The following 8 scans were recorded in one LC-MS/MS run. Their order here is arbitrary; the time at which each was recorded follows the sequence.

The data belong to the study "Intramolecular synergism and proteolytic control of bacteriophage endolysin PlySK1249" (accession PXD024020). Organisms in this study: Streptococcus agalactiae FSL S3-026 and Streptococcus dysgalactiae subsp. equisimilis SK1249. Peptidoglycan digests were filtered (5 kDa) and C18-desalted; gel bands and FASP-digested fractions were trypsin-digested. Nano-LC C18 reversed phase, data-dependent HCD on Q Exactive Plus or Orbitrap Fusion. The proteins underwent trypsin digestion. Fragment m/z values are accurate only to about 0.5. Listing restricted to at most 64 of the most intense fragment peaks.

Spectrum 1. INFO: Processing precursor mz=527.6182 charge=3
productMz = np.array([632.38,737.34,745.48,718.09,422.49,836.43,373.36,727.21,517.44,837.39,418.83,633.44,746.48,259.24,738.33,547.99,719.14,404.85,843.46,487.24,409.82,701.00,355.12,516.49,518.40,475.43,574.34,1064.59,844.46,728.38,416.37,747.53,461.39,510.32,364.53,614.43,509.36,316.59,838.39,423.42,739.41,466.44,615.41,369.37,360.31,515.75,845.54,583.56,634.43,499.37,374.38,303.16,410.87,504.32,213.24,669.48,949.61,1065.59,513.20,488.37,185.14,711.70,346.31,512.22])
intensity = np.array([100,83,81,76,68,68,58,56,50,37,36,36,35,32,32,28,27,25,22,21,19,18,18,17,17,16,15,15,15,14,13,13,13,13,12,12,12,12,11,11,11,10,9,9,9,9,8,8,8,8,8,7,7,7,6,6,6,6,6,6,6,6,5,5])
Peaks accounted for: y4++ (259.24), y2 (303.16), b3-NH3 (355.12), b6-H2O++ (360.31), b6++ (369.37), y6++ (373.36), b7-H2O++ (409.82), y3 (416.37), b7++ (418.83), y7++ (422.49), b8-H2O++ (466.44), b8++ (475.43), b4 (487.24), b4 M+1 (488.37), y4-H2O (499.37), y8++ (504.32), y4 (517.44), y4 M+1 (518.40), y9++ (547.99), b5 or b10-H2O++ (574.34), b10++ (583.56), y5-H2O (614.43), y5 (632.38), y5 M+1 (633.44), y11++ (669.48), b12++ (718.09), b6 (737.34), b6 M+1 (738.33), y6 (745.48), y6 M+1 (746.48), b7 (836.43), b7 M+1 (837.39), b8 (949.61), b9 (1064.59), b9 M+1 (1065.59)
Best match: SRQDSYVLDTLRK
Confidence: 99%
RT (min): 41.6

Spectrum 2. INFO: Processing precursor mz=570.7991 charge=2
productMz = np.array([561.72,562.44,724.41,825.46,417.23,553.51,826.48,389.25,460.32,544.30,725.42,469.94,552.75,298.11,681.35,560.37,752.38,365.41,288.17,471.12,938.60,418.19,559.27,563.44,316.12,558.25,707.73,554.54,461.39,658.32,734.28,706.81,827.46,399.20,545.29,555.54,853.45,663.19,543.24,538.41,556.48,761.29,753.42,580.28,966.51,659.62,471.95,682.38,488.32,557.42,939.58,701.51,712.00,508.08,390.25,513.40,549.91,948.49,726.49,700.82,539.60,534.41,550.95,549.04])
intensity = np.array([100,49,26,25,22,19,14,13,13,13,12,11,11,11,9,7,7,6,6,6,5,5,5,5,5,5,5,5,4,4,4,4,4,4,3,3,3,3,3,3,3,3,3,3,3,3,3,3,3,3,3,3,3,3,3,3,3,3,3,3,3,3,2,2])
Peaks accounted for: b3-H2O (298.11), b3 (316.12), y3 (389.25), y3 M+1 (390.25), b4-H2O (399.20), b4 (417.23), b4 M+1 (418.19), y4 (460.32), y4 M+1 (461.39), y8++ (469.94), y5-NH3 (544.30), y5-NH3 M+1 (545.29), parent-H2O++ (561.72), b5 (580.28), b6 (681.35), b6 M+1 (682.38), y6 (724.41), y6 M+1 (725.42), b7-H2O (734.28), b7 (752.38), b7 M+1 (753.42), y7 (825.46), y7 M+1 (826.48), b8 (853.45), y8 (938.60), y8 M+1 (939.58), b9-H2O (948.49), b9 (966.51)
Best match: DSLTYTATLR
Confidence: 99%
RT (min): 47.0

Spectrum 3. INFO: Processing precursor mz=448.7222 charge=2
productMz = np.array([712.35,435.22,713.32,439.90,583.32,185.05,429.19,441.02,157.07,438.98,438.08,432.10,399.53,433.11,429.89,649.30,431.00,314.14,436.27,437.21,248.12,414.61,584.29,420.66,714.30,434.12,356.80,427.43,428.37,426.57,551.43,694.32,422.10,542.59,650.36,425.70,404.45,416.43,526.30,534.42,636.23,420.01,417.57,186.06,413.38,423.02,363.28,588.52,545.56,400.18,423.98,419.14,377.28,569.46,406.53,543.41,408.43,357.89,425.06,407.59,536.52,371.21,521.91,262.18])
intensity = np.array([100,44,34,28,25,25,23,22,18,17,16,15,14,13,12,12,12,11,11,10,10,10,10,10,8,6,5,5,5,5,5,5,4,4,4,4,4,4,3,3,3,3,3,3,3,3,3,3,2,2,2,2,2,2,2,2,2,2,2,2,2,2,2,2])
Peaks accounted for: a2 (157.07), b2 (185.05), y2 (248.12), b3 (314.14), y3 (363.28), b4 (371.21), parent-H2O++ (439.90), y4 (526.30), y5 (583.32), y5 M+1 (584.29), b6 (649.30), b6 M+1 (650.36), y6-H2O (694.32), y6 (712.35), y6 M+1 (713.32)
Best match: AIEGYDTK
Confidence: 99%
RT (min): 31.6

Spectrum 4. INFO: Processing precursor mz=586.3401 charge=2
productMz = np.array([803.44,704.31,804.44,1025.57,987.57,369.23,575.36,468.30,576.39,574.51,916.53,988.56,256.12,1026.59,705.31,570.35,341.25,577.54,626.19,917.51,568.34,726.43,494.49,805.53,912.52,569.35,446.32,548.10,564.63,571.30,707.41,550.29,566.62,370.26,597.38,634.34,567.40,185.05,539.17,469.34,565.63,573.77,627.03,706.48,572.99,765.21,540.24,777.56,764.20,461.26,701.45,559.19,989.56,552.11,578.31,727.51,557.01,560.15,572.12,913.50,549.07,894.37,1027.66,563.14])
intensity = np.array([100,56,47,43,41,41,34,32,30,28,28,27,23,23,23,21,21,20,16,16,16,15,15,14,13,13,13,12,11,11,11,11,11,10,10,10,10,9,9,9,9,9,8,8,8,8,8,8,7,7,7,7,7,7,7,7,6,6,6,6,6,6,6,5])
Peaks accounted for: b2 (185.05), b3 (256.12), a4 (341.25), b4 (369.23), b4 M+1 (370.26), y3 (446.32), b5 (468.30), b5 M+1 (469.34), y8++ (494.49), y4 (575.36), b6 (597.38), y5 (704.31), y5 M+1 (705.31), b7 (726.43), b7 M+1 (727.51), y6 (803.44), y6 M+1 (804.44), b8-H2O (894.37), b8 (912.52), b8 M+1 (913.50), y7 (916.53), y7 M+1 (917.51), y8 (987.57), y8 M+1 (988.56), b9 (1025.57), b9 M+1 (1026.59)
Best match: ALAIVEEWIK
Confidence: 99%
RT (min): 72.7

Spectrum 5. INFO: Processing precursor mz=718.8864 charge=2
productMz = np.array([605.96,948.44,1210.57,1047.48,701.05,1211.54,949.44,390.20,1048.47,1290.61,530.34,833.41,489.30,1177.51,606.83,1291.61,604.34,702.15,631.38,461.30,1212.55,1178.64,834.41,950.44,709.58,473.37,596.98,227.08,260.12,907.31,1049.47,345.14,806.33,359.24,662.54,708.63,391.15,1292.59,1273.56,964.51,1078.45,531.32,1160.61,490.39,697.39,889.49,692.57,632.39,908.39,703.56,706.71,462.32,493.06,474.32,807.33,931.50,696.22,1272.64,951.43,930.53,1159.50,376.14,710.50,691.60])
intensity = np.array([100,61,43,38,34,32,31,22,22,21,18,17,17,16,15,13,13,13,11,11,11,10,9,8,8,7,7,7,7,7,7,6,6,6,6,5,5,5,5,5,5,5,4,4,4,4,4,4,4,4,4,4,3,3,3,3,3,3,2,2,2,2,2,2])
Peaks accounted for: b2 (227.08), y2 (260.12), y3 (359.24), b3 (390.20), b3 M+1 (391.15), a4 (461.30), y4 (473.37), y4 M+1 (474.32), b4 (489.30), b4 M+1 (490.39), y5 (530.34), y5 M+1 (531.32), b5 (604.34), y11++ (605.96), y6 (631.38), y6 M+1 (632.39), b7 (806.33), b7 M+1 (807.33), y8 (833.41), y8 M+1 (834.41), b8-H2O (889.49), b8 (907.31), b8 M+1 (908.39), y9-H2O (930.53), y9-NH3 (931.50), y9 (948.44), y9 M+1 (949.44), b9 (964.51), y10 (1047.48), y10 M+1 (1048.47), b10 (1078.45), b11-H2O (1159.50), b11-NH3 (1160.61), b11 (1177.51), b11 M+1 (1178.64), y11 (1210.57), y11 M+1 (1211.54), b12-H2O (1272.64), b12-NH3 (1273.56), b12 (1290.61), b12 M+1 (1291.61)
Best match: LLYVDDSTGNVIK
Confidence: 99%
RT (min): 53.3

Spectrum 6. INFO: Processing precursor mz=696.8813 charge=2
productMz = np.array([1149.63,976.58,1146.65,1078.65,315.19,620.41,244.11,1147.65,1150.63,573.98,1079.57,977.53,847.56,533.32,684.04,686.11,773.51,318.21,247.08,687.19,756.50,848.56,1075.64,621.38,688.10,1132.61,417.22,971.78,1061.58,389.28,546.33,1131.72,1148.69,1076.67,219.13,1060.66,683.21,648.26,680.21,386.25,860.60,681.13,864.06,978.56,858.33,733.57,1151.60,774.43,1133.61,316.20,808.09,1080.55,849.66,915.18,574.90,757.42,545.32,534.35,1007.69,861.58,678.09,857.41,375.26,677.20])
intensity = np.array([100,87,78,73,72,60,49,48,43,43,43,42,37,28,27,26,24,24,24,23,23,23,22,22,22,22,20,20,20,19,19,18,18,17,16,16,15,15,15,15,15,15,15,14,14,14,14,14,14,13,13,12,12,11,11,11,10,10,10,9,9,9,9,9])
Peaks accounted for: a2 (219.13), y2 (244.11), b2 (247.08), y3 (315.19), b3 (318.21), y4 (386.25), a4 (389.28), b4 (417.22), y5 (533.32), y5 M+1 (534.35), b5 (546.33), y11++ (573.98), y6 (620.41), y6 M+1 (621.38), y7 (733.57), b7-NH3 (756.50), b7-NH3 M+1 (757.42), b7 (773.51), b7 M+1 (774.43), y8 (847.56), y8 M+1 (848.56), b8 (860.60), b8 M+1 (861.58), y9 (976.58), y9 M+1 (977.53), b9 (1007.69), b10-H2O (1060.66), b10-NH3 (1061.58), y10 (1075.64), y10 M+1 (1076.67), b10 (1078.65), b10 M+1 (1079.57), b11-NH3 (1132.61), b11-NH3 M+1 (1133.61), y11 (1146.65), y11 M+1 (1147.65), b11 (1149.63), b11 M+1 (1150.63)
Best match: FVAVENLSFAAPK
Confidence: 99%
RT (min): 61.7

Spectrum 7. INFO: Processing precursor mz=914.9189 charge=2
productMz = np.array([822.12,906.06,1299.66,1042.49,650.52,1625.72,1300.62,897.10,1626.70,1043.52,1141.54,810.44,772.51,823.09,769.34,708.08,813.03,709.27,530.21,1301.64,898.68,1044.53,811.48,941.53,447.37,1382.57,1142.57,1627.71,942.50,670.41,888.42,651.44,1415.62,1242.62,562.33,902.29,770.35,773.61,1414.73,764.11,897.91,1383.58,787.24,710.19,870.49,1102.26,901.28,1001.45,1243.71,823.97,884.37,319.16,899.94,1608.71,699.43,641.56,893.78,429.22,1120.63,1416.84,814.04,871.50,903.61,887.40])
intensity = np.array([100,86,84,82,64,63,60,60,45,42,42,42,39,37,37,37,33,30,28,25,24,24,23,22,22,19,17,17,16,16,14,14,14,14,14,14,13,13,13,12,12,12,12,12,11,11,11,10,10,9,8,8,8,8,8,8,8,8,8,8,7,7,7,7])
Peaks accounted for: y3 (319.16), y4-H2O (429.22), y4 (447.37), b5 (530.21), y5 (562.33), y12-H2O++ (641.56), y12++ (650.52), b7-H2O (670.41), y13++ (708.08), b8-H2O (769.34), b8-H2O M+1 (770.35), y14++ (772.51), b8 (787.24), y7 (810.44), y7 M+1 (811.48), y15++ (822.12), b9-H2O (870.49), b9-H2O M+1 (871.50), b9 (888.42), parent-H2O++ (906.06), y8 (941.53), y8 M+1 (942.50), b10-H2O (1001.45), y9 (1042.49), y9 M+1 (1043.52), b11 (1120.63), y10 (1141.54), y10 M+1 (1142.57), y11 (1242.62), y11 M+1 (1243.71), y12 (1299.66), y12 M+1 (1300.62), b13 (1382.57), b13 M+1 (1383.58), y13 (1414.73), b15-NH3 (1608.71), b15 (1625.72), b15 M+1 (1626.70)
Best match: GEVEDGTVTMTFDKDGK
Confidence: 99%
RT (min): 44.3

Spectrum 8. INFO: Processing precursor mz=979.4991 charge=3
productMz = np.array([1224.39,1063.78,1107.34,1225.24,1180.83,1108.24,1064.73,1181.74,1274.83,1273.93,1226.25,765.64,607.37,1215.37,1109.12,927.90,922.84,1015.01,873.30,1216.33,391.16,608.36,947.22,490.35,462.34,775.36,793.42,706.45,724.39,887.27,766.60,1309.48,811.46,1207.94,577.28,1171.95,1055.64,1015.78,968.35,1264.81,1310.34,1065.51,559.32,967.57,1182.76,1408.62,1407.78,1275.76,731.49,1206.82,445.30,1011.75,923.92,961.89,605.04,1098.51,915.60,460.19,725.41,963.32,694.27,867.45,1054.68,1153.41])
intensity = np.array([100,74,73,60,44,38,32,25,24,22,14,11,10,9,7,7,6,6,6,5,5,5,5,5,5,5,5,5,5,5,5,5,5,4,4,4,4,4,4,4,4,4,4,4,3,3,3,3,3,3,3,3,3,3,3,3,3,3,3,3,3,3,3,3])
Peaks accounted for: b4 (391.16), b5 (490.35), b6-H2O (559.32), b6 (577.28), b7-H2O (706.45), b7 (724.39), y6 (731.49), y14++ (765.64), b8-H2O (793.42), b8 (811.46), y17++ (887.27), y8 (915.60), b21++ (1011.75), y21++ (1063.78), y22++ (1107.34), y23++ (1180.83), y24-H2O++ (1215.37), y24++ (1224.39), y25++ (1273.93), b14-H2O (1274.83), b14-H2O M+1 (1275.76), y26++ (1309.48), b15 (1407.78), b15 M+1 (1408.62)
Best match: VGYAVSFSPGQAGADGTYGHVAIVEEVKK
Confidence: 99%
RT (min): 55.9